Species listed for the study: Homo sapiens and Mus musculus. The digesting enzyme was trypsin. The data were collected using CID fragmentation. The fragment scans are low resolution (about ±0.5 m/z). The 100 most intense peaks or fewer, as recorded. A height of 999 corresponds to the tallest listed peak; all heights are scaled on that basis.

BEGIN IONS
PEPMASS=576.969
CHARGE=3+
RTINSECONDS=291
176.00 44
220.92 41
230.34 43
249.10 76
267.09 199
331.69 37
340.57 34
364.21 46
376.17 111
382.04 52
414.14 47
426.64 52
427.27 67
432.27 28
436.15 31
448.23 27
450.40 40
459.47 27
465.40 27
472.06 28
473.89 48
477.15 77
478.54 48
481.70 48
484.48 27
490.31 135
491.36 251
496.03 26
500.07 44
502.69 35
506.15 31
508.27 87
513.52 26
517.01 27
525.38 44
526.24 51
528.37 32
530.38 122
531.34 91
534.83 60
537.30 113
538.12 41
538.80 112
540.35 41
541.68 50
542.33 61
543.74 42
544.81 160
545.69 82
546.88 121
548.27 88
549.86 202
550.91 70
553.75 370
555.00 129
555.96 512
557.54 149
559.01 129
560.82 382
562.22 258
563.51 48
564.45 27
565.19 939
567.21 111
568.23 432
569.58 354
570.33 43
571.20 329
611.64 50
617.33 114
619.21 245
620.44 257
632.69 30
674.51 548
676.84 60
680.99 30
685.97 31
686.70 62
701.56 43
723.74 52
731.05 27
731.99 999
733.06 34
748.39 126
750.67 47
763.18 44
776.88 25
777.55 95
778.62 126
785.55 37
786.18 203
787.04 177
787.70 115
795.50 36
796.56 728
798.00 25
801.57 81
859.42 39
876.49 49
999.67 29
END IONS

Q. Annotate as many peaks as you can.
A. b2 267.09, y1 376.17, b3 382.04, y2 490.31, b6(2+) 491.36, b4 496.03, b7-18(2+) 546.88, b7(2+) 555.96, precursor-18(3+) 571.20, y6(2+) 617.33, y3 619.21, b8(2+) 620.44, y7(2+) 674.51, y8(2+) 731.99, y4 748.39, y9(2+) 796.56, y5 876.49

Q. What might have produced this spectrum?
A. HEDNK(tmt)QEENK(tmt)
Posterior probability: 0.99

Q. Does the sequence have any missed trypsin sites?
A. 1 altogether: after K5.

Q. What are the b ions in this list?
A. b2, b3, b4, b6, b7 and b8.

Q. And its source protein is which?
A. Filaggrin (FLG, P20930, Homo sapiens), residues 110 to 119.